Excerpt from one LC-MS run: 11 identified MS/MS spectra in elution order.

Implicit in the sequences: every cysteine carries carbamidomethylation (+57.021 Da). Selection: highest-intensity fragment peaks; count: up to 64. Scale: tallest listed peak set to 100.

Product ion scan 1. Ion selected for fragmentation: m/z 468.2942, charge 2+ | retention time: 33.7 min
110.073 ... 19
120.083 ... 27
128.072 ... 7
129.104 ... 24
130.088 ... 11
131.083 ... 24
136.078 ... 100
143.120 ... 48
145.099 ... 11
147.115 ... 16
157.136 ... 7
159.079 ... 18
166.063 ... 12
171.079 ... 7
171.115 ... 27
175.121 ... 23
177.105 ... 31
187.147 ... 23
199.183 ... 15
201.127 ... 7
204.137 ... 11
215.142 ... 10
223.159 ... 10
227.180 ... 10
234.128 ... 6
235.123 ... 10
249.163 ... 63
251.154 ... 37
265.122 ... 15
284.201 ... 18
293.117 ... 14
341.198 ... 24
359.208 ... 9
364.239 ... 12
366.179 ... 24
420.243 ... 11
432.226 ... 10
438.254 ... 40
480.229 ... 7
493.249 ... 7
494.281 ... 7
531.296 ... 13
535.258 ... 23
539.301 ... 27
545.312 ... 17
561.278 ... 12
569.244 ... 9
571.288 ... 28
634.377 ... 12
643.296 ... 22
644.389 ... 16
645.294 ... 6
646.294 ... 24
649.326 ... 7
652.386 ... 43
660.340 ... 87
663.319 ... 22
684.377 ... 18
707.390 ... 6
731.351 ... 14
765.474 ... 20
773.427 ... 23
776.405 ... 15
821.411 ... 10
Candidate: GLILTPHGK - 99%
Precursor neutral mass: 934.574 Da
Identified fragments: immonium H = 110.073; y_1-H2O = 129.104; y_1-NH3 = 130.088; a_2 = 143.120; y_1 = 147.115; b_2 = 171.115; y_2 = 204.137; b_3 = 284.201; y_3 = 341.198; y_4-H2O = 420.243; y_4 = 438.254; y_5 = 539.301; y_6-H2O = 634.377; y_6 = 652.386; y_7 = 765.474

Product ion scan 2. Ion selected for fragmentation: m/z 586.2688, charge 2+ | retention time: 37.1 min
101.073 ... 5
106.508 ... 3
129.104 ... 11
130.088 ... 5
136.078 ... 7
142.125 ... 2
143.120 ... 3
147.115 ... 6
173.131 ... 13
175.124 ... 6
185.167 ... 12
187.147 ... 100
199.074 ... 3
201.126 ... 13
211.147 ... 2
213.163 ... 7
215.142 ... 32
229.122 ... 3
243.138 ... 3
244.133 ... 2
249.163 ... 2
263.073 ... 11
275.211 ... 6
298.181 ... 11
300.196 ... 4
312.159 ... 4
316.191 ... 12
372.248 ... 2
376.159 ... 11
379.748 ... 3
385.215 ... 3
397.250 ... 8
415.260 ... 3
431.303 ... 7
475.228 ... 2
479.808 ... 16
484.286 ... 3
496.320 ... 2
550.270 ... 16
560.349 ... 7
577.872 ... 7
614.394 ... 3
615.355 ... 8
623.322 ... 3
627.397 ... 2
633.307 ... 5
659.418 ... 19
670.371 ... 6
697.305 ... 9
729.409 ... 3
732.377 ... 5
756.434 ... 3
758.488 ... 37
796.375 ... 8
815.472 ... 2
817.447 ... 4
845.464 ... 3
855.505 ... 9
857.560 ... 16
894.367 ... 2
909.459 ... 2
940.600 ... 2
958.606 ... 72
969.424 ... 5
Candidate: M(ox)DLVM(ox)PYDR - 90%
Precursor neutral mass: 1170.523 Da
Identified fragments: immonium Y = 136.078; y_1 = 175.124; b_2-CH4SO = 199.074; b_2 = 263.073; b_3-CH4SO = 312.159; b_3 = 376.159; b_4 = 475.228; y_4 = 550.270; y_5-CH4SO = 633.307; y_5 = 697.305; y_6-CH4SO = 732.377; y_6 = 796.375; y_7-CH4SO = 845.464; y_7 = 909.459
Probably co-isolated: TITVVVEGVKK (2+), giving y_1 = 147.115; b_2 = 215.142; y_2 = 275.211; b_3 = 316.191; b_4 = 415.260; y_4 = 431.303; y_5 = 560.349; y_6 = 659.418; y_7 = 758.488; y_8 = 857.560; y_9 = 958.606

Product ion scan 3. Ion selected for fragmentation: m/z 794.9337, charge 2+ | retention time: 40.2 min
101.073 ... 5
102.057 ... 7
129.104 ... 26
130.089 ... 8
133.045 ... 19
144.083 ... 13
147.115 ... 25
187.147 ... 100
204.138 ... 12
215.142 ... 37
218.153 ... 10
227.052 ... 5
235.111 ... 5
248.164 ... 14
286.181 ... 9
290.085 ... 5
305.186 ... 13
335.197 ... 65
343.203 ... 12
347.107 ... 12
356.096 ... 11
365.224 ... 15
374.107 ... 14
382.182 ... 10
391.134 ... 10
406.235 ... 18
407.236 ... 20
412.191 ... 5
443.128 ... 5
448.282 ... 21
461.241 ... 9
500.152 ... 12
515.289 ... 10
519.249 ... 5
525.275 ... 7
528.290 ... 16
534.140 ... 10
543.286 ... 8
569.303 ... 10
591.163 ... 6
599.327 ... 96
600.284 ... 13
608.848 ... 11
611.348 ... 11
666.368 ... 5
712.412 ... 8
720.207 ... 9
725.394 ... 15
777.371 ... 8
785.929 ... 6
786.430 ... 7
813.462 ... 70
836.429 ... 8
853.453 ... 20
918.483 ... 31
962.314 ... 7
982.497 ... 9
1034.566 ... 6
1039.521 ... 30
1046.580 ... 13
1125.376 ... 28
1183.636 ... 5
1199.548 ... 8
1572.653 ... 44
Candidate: GSLDGIKPNMAVTTGK - 90%
Precursor neutral mass: 1587.853 Da
Identified fragments: y_1-H2O = 129.104; y_1-NH3 = 130.089; y_1 = 147.115; y_2 = 204.138; y_3 = 305.186; y_4 = 406.235; b_5-H2O = 412.191; a_6 = 515.289; b_6-H2O = 525.275; b_6 = 543.286; y_12^2 = 608.848; y_13^2 = 666.368; p-H2O^2 = 785.929; p-H2O^2+i = 786.430; y_9 = 918.483; y_10 = 1046.580; b_12 = 1183.636
Probably co-isolated: CTECGEQNYISTK (2+), giving y_2 = 248.164; y_3 = 335.197; b_3 = 391.134; y_4 = 448.282; y_5 = 611.348; y_6 = 725.394; y_7 = 853.453; y_8 = 982.497; y_9 = 1039.521; y_10 = 1199.548

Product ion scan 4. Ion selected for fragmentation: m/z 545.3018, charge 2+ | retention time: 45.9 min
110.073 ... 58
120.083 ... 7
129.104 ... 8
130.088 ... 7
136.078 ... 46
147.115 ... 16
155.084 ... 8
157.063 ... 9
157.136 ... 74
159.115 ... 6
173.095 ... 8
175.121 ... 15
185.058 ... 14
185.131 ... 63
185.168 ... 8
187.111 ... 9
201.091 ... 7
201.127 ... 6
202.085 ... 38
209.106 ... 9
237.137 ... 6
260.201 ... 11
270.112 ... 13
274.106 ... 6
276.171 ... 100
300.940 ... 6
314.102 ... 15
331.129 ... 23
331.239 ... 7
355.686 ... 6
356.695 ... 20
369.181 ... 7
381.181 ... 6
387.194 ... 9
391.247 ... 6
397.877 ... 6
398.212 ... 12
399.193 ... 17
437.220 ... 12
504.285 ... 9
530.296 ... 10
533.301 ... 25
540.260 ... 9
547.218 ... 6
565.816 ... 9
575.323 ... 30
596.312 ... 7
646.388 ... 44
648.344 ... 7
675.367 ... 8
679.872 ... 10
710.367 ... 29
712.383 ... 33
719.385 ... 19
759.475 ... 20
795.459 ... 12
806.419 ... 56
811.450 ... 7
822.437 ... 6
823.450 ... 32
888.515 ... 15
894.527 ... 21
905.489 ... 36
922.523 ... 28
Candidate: SNELLSDALK - 99%
Precursor neutral mass: 1088.589 Da
Identified fragments: y_1-H2O = 129.104; y_1-NH3 = 130.088; y_1 = 147.115; b_2-NH3 = 185.058; b_2 = 202.085; y_2 = 260.201; internal SDA = 274.106; b_3-NH3 = 314.102; b_3 = 331.129; y_3 = 331.239; internal LSDA = 387.194; y_5 = 533.301; y_6 = 646.388; y_7 = 759.475; y_8 = 888.515
Probably co-isolated: ALVSAEQMLK (2+), giving b_2 = 185.131; y_5 = 648.344; y_6 = 719.385; y_7 = 806.419; y_8 = 905.489

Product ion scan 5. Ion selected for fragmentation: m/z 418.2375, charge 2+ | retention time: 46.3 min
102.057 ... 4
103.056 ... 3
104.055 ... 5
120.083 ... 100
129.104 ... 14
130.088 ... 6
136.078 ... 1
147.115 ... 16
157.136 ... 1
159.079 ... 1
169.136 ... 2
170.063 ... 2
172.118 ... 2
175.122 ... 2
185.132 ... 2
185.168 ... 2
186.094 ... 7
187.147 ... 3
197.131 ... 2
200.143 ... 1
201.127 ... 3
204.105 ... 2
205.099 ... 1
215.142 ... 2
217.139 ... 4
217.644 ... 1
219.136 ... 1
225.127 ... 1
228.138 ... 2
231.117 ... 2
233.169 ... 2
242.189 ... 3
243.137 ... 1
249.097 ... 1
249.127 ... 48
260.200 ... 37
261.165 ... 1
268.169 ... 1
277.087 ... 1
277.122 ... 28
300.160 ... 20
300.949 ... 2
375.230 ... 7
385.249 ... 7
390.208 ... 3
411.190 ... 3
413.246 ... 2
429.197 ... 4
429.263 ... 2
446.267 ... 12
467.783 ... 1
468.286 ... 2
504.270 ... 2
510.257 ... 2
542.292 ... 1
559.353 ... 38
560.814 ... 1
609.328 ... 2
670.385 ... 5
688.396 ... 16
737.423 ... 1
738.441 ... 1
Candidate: FELADIK - 99%
Precursor neutral mass: 834.460 Da
Identified fragments: immonium E = 102.057; immonium F = 120.083; y_1-H2O = 129.104; y_1-NH3 = 130.088; y_1 = 147.115; internal LA-CO = 157.136; internal LA = 185.132; internal EL-CO = 215.142; internal EL-H2O = 225.127; y_2-H2O = 242.189; internal EL = 243.137; a_2 = 249.127; y_2 = 260.200; b_2 = 277.122; internal LAD = 300.160; y_3 = 375.230; b_3 = 390.208; internal LADI = 413.246; y_4 = 446.267; y_5 = 559.353; y_6-H2O = 670.385; y_6 = 688.396

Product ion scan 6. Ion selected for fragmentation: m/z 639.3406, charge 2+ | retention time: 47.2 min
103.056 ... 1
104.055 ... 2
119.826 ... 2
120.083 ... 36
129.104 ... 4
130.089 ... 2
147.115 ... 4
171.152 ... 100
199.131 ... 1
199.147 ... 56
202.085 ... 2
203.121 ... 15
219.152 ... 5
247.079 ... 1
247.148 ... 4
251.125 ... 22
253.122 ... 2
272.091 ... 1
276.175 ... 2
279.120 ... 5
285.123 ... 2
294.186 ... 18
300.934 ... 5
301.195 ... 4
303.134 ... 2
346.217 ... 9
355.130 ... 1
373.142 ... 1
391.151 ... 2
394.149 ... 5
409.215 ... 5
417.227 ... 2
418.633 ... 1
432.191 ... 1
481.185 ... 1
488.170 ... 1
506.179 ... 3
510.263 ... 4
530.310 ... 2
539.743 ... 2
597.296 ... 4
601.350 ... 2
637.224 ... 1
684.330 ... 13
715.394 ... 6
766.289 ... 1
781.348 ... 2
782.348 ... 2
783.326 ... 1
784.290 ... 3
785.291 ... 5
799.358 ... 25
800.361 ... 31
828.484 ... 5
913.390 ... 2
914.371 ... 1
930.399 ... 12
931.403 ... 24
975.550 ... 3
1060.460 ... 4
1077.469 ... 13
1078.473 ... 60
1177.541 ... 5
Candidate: SNTFLNAIQNR - 90%
Precursor neutral mass: 1276.667 Da
Identified fragments: immonium F = 120.083; b_2 = 202.085; b_3-H2O = 285.123; b_3 = 303.134; y_3 = 417.227; b_4-H2O = 432.191; y_4 = 530.310; y_5 = 601.350; y_6 = 715.394; y_7 = 828.484; y_8 = 975.550
Probably co-isolated: VVFMDSSTDFK (2+), giving y_1 = 147.115; b_2 = 199.147; y_2 = 294.186; b_3 = 346.217; y_3 = 409.215; y_4 = 510.263; y_5 = 597.296; y_6 = 684.330; y_7 = 799.358; y_8 = 930.399; y_9 = 1077.469

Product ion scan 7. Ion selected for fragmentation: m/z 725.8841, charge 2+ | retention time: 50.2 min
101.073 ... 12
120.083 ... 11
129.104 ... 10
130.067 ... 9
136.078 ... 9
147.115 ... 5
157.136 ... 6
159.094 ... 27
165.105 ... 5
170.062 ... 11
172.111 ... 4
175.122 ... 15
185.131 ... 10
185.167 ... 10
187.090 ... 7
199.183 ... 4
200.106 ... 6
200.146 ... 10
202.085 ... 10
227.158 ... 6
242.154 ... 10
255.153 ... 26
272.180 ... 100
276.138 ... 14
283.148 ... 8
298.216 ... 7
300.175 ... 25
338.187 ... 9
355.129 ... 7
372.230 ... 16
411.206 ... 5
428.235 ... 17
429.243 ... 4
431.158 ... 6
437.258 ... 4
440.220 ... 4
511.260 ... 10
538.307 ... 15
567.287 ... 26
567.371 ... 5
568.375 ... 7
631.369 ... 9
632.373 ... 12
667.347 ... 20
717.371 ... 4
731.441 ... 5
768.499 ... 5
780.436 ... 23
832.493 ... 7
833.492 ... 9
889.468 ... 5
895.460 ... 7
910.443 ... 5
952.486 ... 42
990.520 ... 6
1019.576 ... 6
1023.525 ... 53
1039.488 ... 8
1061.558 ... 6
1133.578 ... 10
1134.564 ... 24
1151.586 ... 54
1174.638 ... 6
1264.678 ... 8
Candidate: WIQAGDIETVYR - 99%
Precursor neutral mass: 1449.754 Da
Identified fragments: immonium Q = 101.073; immonium Y = 136.078; immonium W = 159.094; internal QA-CO = 172.111; y_1 = 175.122; internal QA = 200.106; internal IQ = 242.154; a_2 = 272.180; b_2 = 300.175; y_2 = 338.187; b_3-NH3 = 411.206; b_3 = 428.235; y_3 = 437.258; y_4 = 538.307; y_10-H2O^2 = 567.287; y_5 = 667.347; p-NH3^2 = 717.371; y_6 = 780.436; y_7 = 895.460; y_8 = 952.486; y_9 = 1023.525; y_10-H2O = 1133.578; y_10-NH3 = 1134.564; y_10 = 1151.586; y_11 = 1264.678

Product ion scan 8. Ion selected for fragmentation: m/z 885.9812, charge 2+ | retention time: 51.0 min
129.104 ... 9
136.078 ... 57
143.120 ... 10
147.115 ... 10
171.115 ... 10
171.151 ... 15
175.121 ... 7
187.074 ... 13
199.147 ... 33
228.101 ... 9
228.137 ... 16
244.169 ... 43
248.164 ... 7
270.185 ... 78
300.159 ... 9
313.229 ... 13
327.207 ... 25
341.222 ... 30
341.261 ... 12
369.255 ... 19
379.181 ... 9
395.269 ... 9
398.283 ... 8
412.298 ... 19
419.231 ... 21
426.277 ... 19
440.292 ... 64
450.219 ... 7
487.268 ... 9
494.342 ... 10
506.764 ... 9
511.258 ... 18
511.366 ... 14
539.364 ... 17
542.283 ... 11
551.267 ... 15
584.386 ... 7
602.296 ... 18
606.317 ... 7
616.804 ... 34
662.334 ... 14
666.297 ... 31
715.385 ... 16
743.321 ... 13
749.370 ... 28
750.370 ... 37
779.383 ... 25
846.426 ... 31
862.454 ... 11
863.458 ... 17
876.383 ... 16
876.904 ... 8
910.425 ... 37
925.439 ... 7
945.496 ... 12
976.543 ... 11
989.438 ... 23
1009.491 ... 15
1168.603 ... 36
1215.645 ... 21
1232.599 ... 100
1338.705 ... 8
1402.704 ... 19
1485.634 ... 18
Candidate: VVAVGLPSDSM(ox)DLNIPK - 99%
Precursor neutral mass: 1769.948 Da
Identified fragments: y_1-H2O = 129.104; y_1 = 147.115; a_2 = 171.151; b_2 = 199.147; internal AVG = 228.137; y_2 = 244.169; b_3 = 270.185; internal VAVG = 327.207; internal LNI = 341.222; a_4 = 341.261; b_4 = 369.255; a_5 = 398.283; b_5 = 426.277; a_6 = 511.366; b_6 = 539.364; y_5 = 584.386; y_11^2 = 616.804; y_11-CH4SO = 1168.603; y_11 = 1232.599; y_13-CH4SO = 1338.705; y_13 = 1402.704

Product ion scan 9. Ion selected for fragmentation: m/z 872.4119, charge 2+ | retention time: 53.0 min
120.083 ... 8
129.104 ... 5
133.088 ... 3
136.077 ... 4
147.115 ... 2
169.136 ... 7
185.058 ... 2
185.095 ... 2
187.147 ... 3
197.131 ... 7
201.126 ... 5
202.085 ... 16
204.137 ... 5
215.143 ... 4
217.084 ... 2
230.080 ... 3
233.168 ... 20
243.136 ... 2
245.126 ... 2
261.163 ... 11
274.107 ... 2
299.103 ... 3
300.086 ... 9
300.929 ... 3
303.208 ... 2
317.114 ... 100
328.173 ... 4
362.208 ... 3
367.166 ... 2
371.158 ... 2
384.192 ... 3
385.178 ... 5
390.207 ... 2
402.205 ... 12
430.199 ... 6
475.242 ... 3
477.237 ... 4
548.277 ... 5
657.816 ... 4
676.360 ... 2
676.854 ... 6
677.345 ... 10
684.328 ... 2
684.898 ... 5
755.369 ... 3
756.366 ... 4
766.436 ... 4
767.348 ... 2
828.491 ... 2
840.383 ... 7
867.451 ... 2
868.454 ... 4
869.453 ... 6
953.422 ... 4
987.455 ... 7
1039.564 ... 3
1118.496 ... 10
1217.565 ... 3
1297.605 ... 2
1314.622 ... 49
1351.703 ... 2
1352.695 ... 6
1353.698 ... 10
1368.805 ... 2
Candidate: SNDIPVMFYEADTNK - 99%
Precursor neutral mass: 1742.809 Da
Identified fragments: immonium F = 120.083; y_1-H2O = 129.104; immonium Y = 136.077; y_1 = 147.115; internal PV-CO = 169.136; b_2-NH3 = 185.058; internal PV = 197.131; b_2 = 202.085; internal DT = 217.084; internal ND = 230.080; y_2 = 261.163; b_3-H2O = 299.103; b_3-NH3 = 300.086; b_3 = 317.114; internal PVM = 328.173; y_3 = 362.208; a_4 = 402.205; b_4 = 430.199; internal PVMF = 475.242; y_4 = 477.237; y_5 = 548.277; y_11^2 = 657.816; y_7 = 840.383; y_8 = 987.455; y_9 = 1118.496; y_10 = 1217.565; y_11-NH3 = 1297.605; y_11 = 1314.622

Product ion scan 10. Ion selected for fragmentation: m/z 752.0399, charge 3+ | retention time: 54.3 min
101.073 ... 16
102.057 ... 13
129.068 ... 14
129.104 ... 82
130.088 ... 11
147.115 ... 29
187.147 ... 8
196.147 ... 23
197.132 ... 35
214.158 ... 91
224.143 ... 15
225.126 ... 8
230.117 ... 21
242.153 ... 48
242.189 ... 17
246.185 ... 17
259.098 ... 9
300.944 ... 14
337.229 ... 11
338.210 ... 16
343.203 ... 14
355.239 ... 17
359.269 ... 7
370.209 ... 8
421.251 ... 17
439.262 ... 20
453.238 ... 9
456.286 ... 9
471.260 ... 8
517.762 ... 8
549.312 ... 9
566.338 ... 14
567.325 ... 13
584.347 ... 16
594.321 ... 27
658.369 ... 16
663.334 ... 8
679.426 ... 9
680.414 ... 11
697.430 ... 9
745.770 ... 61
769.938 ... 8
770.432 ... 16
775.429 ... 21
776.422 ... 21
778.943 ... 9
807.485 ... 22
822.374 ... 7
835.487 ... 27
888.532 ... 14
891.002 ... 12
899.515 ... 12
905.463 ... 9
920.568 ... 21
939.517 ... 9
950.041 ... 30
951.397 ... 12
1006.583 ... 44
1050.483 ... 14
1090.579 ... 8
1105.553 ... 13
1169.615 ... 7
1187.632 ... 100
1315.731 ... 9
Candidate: HIEPWIEEAVVEM(ox)ENDGIK - 90%
Precursor neutral mass: 2253.098 Da
Identified fragments: immonium E = 102.057; y_1-H2O = 129.104; y_1-NH3 = 130.088; y_1 = 147.115; b_4-H2O^2 = 230.117; y_2-H2O = 242.189; b_7^2 = 453.238; b_8^2 = 517.762; b_5 = 663.334; b_6 = 776.422; y_7 = 822.374; b_7 = 905.463; y_8 = 951.397; y_9 = 1050.483; b_9 = 1105.553
Probably co-isolated: QILTQLQLKPSDLGTEELVK (3+), giving b_2 = 242.153; y_2 = 246.185; b_3 = 355.239; y_3 = 359.269; b_4 = 456.286; b_5 = 584.347; b_6 = 697.430; y_7 = 775.429; y_10 = 1090.579; y_11 = 1187.632; y_12 = 1315.731

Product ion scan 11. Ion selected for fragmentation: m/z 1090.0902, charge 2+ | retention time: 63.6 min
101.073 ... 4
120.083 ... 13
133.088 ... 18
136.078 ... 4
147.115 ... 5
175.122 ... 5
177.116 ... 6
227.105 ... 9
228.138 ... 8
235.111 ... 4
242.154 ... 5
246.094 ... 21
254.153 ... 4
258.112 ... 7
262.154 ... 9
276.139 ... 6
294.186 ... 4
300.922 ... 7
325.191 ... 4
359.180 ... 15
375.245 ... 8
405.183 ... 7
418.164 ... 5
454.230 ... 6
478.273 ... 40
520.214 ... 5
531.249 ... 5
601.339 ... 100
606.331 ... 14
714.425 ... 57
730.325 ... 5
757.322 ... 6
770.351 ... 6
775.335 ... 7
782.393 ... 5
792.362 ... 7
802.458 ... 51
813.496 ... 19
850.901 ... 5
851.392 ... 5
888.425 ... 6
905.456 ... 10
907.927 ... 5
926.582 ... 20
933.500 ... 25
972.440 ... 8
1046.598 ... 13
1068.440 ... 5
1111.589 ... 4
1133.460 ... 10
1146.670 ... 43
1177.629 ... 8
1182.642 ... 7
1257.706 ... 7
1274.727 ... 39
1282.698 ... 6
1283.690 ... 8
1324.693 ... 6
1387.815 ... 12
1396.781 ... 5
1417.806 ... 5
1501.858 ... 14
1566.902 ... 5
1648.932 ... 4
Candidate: LSTNDFNIQGYLVLPEISR - 99%
Precursor neutral mass: 2178.166 Da
Identified fragments: immonium Q = 101.073; immonium F = 120.083; immonium Y = 136.078; y_1 = 175.122; internal PE = 227.105; internal NI = 228.138; internal IQ = 242.154; y_2 = 262.154; internal STND = 418.164; b_5 = 531.249; y_5 = 601.339; y_6 = 714.425; b_7-NH3 = 775.335; b_7 = 792.362; y_7 = 813.496; b_8-NH3 = 888.425; b_8 = 905.456; y_8 = 926.582; y_10 = 1146.670; y_11-NH3 = 1257.706; y_11 = 1274.727; y_12 = 1387.815; y_13 = 1501.858; y_14 = 1648.932

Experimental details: Cells lysed in 8 M urea by bead beating, reduced (DTT), alkylated (chloroacetamide), trypsin digested, desalted; nanoLC C18 50 min gradient on Q Exactive HF-X, DDA, HCD, positive mode, label-free quantification. The sample: material: bacterial cells; medium: meat simulation medium; time: exponential growth phase. Enzyme: trypsin. Which instrument and fragmentation? Q Exactive HF-X and HCD.